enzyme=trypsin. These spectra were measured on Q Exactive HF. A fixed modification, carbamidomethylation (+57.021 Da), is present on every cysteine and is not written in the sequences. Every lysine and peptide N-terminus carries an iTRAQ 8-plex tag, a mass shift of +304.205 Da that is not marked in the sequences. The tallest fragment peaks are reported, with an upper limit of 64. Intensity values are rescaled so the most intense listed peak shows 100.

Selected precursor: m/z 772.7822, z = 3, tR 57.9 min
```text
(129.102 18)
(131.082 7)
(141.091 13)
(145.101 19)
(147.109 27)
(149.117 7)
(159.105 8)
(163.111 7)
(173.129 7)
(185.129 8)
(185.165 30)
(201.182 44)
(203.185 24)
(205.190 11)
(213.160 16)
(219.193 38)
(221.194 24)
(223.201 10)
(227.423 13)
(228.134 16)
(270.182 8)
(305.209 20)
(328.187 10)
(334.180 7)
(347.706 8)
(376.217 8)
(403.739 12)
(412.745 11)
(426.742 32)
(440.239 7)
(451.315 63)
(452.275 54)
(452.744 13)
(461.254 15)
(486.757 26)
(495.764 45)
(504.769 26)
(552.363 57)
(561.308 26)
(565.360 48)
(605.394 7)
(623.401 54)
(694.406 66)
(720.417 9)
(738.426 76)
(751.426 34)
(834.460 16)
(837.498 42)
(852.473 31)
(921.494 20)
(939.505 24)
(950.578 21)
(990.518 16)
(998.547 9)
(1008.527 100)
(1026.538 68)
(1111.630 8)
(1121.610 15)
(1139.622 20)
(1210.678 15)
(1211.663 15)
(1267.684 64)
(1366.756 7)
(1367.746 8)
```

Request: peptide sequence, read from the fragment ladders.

Precursor m/z = 772.7822, charge = 3+, neutral mass = 2315.325 Da.

y-ion series, C-terminus onward, starting at 19.018 (water plus a proton):
y1 451.315: +432.297 = K(+304.21)
y2 552.363: +101.048 = T
y3 623.401: +71.038 = A
y4 738.426: +115.025 = D
y5 837.498: +99.072 = V
y6 950.578: +113.080 = L/I
Between the last y ion and the whole peptide (MH+): 1365.75 = a gap, left open

In the b series, reading runs from the N-terminus and begins at a proton (1.007):
b1 452.275: +451.268 = F with the terminal +304.21
b2 565.360: +113.085 = L/I
b3 694.406: +129.046 = E
b4 751.426: +57.020 = G
b5 852.473: +101.047 = T
b6 939.505: +87.032 = S
b7 1026.538: +87.033 = S
b8 1139.622: +113.084 = L/I
b? 1267.684: +128.062 = a gap consistent with Q, or A + G
b? 1366.756: +99.072 = V

Together the steps give FLEGTSSL(128.062 Da)VLVDATK, with each open stretch written as its mass. Read L as L or I.

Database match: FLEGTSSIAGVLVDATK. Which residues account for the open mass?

- AG: calculated 128.059, observed 128.062
The whole peptide comes to 2315.320 Da, against 2315.325 measured.

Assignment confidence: 0.99
Identified fragments:
185.129 → int(IA)
185.165 → int(VL-CO)
213.160 → int(VL)
228.134 → int(AGV)
270.182 → int(GVL)
328.187 → int(LVD)
451.315 → y1
452.275 → b1
552.363 → y2
565.360 → b2
605.394 → y3-H2O
623.401 → y3
694.406 → b3
720.417 → y4-H2O
738.426 → y4
751.426 → b4
834.460 → b5-H2O
837.498 → y5
852.473 → b5
921.494 → b6-H2O
939.505 → b6
950.578 → y6
998.547 → a7
1008.527 → b7-H2O
1026.538 → b7
1111.630 → a8
1121.610 → b8-H2O
1139.622 → b8
1267.684 → b10
1366.756 → b11